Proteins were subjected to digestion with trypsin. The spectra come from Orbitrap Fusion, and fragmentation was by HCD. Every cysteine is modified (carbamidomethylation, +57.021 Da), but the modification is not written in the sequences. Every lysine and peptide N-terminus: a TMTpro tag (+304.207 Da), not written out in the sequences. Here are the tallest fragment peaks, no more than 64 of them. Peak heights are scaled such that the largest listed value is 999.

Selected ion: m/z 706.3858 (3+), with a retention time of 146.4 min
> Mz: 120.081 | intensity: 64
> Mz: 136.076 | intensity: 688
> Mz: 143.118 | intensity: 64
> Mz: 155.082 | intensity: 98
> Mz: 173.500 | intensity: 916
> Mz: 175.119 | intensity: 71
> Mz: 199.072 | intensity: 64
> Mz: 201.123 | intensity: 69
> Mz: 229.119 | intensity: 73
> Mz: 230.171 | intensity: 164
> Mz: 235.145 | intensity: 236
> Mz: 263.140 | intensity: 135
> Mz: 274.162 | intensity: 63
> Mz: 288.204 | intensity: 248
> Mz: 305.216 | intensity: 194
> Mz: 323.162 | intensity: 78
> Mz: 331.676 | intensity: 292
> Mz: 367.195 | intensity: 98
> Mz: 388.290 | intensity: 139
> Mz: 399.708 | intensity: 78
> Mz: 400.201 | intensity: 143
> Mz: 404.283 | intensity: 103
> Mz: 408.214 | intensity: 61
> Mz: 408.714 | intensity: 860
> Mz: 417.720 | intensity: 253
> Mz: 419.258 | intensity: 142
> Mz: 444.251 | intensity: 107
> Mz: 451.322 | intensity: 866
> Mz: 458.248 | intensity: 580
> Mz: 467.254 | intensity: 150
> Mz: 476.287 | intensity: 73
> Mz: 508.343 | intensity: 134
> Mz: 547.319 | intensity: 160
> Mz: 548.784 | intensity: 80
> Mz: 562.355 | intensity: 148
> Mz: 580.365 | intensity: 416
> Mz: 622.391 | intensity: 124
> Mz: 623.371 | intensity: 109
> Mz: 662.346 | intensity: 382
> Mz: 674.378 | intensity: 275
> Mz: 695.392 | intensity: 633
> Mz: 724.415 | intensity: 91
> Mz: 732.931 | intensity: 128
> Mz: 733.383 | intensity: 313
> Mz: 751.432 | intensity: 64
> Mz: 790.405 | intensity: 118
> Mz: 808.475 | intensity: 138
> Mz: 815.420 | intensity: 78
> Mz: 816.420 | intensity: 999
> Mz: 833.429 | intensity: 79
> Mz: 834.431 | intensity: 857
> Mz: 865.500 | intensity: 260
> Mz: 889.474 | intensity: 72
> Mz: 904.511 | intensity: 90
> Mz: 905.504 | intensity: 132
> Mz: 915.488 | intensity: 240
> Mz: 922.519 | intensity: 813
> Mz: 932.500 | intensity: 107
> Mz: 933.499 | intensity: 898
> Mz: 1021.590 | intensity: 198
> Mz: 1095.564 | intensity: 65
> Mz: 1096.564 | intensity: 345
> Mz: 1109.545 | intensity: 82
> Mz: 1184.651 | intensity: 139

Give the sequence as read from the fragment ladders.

Precursor m/z 706.3858, charge 3+, neutral mass 2116.136 Da.

Reading from the C-terminal end, the y series starts at water plus a proton (19.018):
y1 451.322: +432.304 = K(+304.21)
y2 580.365: +129.043 = E
y3 695.392: +115.027 = D
y4 808.475: +113.083 = L/I
y5 865.500: +57.025 = G
y6 922.519: +57.019 = G
y7 1021.590: +99.071 = V
y8 1184.651: +163.061 = Y
From the end of the y ladder to the whole peptide (MH+): 932.49 = a gap that this step does not resolve

b series from the N-terminal end, starting value H+ (1.007):
b1 419.258: +418.251 = N with the terminal +304.21
b2 547.319: +128.061 = Q
b3 662.346: +115.027 = D
b4 733.383: +71.037 = A
b5 834.431: +101.048 = T
b6 933.499: +99.068 = V
b7 1096.564: +163.065 = Y

The matched sequence, NQDATVYVGGLDEK, has a theoretical mass of 2116.130 Da. Caveat: nothing in these steps tells L from I.

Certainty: 99%
Fragment annotation:
136.076 imm(Y)
201.123 int TV
229.119 int LD
235.145 int VY-CO
263.140 int VY
305.216 whole tag
419.258 b1+
451.322 y1+
547.319 b2+
562.355 y2-H2O+
580.365 y2+
662.346 b3+
695.392 y3+
733.383 b4+
808.475 y4+
816.420 b5-H2O+
834.431 b5+
865.500 y5+
904.511 y6-H2O+
905.504 a6+
915.488 b6-H2O+
922.519 y6+
933.499 b6+
1021.590 y7+
1096.564 b7+
1184.651 y8+